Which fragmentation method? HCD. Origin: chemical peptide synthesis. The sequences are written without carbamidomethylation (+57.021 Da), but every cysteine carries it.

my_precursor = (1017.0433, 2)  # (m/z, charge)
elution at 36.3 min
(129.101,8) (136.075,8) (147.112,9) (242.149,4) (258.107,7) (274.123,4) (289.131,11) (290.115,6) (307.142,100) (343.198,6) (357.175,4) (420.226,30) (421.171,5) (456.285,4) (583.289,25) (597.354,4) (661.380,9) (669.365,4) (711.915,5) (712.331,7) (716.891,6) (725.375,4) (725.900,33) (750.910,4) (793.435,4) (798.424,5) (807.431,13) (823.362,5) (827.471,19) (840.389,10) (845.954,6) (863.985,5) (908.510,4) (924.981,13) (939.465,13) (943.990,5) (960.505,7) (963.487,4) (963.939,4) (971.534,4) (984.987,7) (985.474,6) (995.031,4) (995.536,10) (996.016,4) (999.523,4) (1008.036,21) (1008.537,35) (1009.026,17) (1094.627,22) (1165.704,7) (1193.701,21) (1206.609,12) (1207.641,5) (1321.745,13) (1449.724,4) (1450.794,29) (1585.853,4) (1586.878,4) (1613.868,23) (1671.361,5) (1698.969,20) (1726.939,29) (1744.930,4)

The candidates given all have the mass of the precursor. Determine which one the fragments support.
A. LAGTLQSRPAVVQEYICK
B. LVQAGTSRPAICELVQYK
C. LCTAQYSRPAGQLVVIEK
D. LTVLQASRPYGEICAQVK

LAGTLQSRPAVVQEYICK, choice A.

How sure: 99%
Peak identities: 129.101 y(1)-H2O | 136.075 Imm-Y | 147.112 y(1) | 242.149 b(3) | 258.107 int QE | 274.123 int IC | 289.131 y(2)-H2O | 290.115 y(2)-NH3 | 307.142 y(2) | 343.198 b(4) | 357.175 int VQE | 420.226 y(3) | 421.171 int QEY | 456.285 b(5) | 583.289 y(4) | 597.354 b(12)++ | 661.380 b(13)++ | 712.331 y(5) | 716.891 b(14)-H2O++ | 725.375 y(12)++ | 725.900 b(14)++ | 798.424 b(15)-H2O++ | 807.431 b(15)++ | 823.362 y(6)-NH3 | 827.471 b(8) | 840.389 y(6) | 845.954 y(14)++ | 924.981 y(16)++ | 939.465 y(7) | 943.990 b(17)++ | 960.505 y(17)++ | 1008.036 precursor-H2O++ | 1008.537 precursor-NH3++ | 1094.627 b(11) | 1165.704 a(12) | 1193.701 b(12) | 1206.609 y(10) | 1321.745 b(13) | 1450.794 b(14) | 1585.853 a(15) | 1613.868 b(15) | 1726.939 b(16)